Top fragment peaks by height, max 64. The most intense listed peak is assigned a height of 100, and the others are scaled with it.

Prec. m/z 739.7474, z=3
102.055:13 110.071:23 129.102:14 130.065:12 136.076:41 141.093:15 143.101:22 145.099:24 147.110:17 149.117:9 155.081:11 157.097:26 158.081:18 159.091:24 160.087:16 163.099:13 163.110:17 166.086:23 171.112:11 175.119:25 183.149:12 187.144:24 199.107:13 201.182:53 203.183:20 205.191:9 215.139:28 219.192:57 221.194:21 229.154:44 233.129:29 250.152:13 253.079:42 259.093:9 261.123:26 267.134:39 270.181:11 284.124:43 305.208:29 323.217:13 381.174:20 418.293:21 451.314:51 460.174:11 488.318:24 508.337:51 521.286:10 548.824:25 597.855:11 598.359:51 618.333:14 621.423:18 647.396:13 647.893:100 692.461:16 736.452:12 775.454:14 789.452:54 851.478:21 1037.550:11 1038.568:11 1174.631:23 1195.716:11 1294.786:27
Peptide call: (+304.21)-TK(+304.21)EEVVPGEPYLTF
Match probability: 0.80
Identified fragments:
| m/z | ion |
|---|---|
| 166.09 | y1 |
| 267.13 | y2 |
| 548.82 | b4^2 |
| 1195.72 | b5 |
| 598.36 | b5^2 |
| 1294.79 | b6 |
| 647.89 | b6^2 |
| 789.45 | b9^2 |
| 284.12 | internal PGE |
| 381.17 | internal PGEP |
| 102.06 | Imm-E |
| 136.08 | Imm-Y |

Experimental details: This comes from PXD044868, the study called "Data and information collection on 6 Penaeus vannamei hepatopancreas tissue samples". Sample origin: Penaeus vannamei. Conditions of this sample: material: hepatopancreas; treatment: white spot syndrome virus infection; time: 12 h post infection. Digestion was done with trypsin. Run on Q Exactive HF.